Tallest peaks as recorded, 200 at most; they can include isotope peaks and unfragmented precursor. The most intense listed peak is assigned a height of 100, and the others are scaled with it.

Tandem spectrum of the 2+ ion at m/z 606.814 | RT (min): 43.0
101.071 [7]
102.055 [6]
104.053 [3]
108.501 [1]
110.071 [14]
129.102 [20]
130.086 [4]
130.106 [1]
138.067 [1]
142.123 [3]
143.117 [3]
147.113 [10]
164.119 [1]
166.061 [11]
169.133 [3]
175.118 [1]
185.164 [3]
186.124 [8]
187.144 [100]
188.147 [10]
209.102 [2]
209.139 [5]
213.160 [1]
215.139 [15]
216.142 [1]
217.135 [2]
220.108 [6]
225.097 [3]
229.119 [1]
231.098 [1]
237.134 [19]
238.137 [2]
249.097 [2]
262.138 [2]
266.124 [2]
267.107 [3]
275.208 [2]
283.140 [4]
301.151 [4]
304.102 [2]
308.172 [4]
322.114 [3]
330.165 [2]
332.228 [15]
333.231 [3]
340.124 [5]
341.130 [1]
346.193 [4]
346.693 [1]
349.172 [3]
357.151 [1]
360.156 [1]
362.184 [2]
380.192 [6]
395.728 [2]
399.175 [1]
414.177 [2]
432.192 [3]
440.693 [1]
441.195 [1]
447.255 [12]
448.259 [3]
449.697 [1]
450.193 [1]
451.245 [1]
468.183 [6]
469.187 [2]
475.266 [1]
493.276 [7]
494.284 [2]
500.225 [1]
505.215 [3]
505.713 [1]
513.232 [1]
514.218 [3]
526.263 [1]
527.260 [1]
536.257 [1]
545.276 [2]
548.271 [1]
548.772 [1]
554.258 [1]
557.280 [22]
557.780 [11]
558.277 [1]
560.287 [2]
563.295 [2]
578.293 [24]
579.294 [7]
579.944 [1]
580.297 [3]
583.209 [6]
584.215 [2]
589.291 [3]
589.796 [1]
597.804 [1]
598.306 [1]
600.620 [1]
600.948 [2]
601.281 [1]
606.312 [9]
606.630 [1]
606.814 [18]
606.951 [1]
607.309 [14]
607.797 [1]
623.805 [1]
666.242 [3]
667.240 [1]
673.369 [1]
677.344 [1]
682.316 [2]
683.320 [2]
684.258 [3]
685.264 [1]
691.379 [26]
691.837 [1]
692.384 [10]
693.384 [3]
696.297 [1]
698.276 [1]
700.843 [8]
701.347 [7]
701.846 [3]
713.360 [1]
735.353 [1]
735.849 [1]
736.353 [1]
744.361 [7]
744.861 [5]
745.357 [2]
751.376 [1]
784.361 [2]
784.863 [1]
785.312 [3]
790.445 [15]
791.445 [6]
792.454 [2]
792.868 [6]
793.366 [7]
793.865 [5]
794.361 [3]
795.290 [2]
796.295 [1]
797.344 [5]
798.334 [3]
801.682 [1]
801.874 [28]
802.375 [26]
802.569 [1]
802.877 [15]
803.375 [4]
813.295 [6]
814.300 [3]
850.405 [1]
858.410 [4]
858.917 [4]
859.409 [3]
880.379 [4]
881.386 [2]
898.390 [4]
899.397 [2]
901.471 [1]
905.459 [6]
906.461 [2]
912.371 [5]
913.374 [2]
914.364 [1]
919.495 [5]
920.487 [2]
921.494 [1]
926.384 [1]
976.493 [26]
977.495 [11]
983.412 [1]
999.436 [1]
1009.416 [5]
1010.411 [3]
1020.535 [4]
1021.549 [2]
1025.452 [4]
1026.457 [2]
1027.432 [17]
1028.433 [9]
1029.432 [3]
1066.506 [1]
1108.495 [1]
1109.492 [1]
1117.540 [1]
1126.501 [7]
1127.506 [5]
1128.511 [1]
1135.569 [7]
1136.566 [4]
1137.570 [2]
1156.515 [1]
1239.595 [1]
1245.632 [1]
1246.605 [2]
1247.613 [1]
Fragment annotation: 110.071: imm H, 129.102: y(1)-H2O, 130.086: y(1)-NH3, 130.106: y(1)-H2O 13C, 147.113: y(1), 209.139: a(2), 237.134: b(2), 238.137: b(2) 13C, 262.138: y(2), 308.172: b(3), 349.172: y(3), 548.271: y(10)-H2O²⁺, 548.772: y(10)-NH3²⁺, 557.280: y(10)²⁺, 557.780: y(10)²⁺ 13C, 558.277: y(10)²⁺ 13C2, 563.295: y(5), 597.804: parent-H2O²⁺, 598.306: parent-NH3²⁺, 606.814: parent²⁺, 677.344: y(6), 751.376: b(7), 905.459: y(8), 906.461: y(8) 13C, 976.493: y(9), 977.495: y(9) 13C, 1066.506: b(10)
Sequences that fit: {"VHADLNTLSDK": "near certain, 99%"}
Elemental formula: C51H85N15O19 | Calculated mass: 1211.6146 Da | Precursor neutral mass: 1211.613 Da | Order taken from the database: D4-L5
Probable co-eluting peptide: TIDSHQDTEVLMDGKK (3+), giving 215.139: b(2), 275.208: y(2), 330.165: b(3), 332.228: y(3), 447.255: y(4), 554.258: b(5), 578.293: y(5), 682.316: b(6), 691.379: y(6), 790.445: y(7), 797.344: b(7), 898.390: b(8), 919.495: y(8), 1020.535: y(9), 1027.432: b(9), 1126.501: b(10), 1135.569: y(10)

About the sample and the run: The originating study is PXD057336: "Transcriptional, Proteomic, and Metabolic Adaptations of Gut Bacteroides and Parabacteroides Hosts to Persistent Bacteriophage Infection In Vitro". The proteins were cleaved with trypsin. Data were collected with HCD fragmentation on Orbitrap Exploris 480.